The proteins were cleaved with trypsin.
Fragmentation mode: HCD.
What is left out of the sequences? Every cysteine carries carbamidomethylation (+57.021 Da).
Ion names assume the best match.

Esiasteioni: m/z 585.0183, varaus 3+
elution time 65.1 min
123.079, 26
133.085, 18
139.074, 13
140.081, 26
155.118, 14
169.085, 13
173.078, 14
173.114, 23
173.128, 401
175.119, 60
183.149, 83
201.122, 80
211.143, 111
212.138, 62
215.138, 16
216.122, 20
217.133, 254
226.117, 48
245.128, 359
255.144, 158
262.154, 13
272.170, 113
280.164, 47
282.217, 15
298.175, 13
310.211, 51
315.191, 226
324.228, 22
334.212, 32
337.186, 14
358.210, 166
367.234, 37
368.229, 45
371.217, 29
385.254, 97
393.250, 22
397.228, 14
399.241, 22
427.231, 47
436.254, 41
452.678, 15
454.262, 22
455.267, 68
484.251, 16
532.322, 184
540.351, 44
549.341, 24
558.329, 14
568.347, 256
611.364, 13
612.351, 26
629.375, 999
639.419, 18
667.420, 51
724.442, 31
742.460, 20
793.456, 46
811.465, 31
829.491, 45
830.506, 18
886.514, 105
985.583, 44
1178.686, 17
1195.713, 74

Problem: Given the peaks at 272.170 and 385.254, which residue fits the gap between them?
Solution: Here the gap is 113.084, a match for leucine or isoleucine (L/I) with its residue mass of 113.084.

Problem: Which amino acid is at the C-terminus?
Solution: Arginine, R.

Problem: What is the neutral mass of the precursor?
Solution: 1752.033 Da, from (m/z − 1.00728) × 3.

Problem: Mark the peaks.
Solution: 173.128 a2, 175.119 y1, 183.149 int(LP-28), 201.122 b2, 211.143 int(LP), 217.133 int(PF-28), 245.128 int(PF), 255.144 y2-17, 272.170 y2, 280.164 b3-18, 298.175 b3, 310.211 int(PLV), 315.191 y5^2, 324.228 int(LPL), 358.210 int(LPF), 367.234 int(PLVG), 368.229 y3-17, 385.254 y3, 427.231 b4-18, 454.262 int(PLVGS), 455.267 int(PFLP), 532.322 y4, 558.329 b5, 568.347 int(PFLPL), 612.351 y5-17, 629.375 y5, 667.420 int(PFLPLV), 742.460 y6, 829.491 y7, 886.514 y8, 985.583 y9, 1178.686 y11-17, 1195.713 y11

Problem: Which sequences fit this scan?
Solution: SLPFLPLVGSLPFLPR
Probability correct: 99%
Close rivals: none

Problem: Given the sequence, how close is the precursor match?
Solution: Compared with the calculated m/z (585.0185), the error amounts to -0.4 ppm.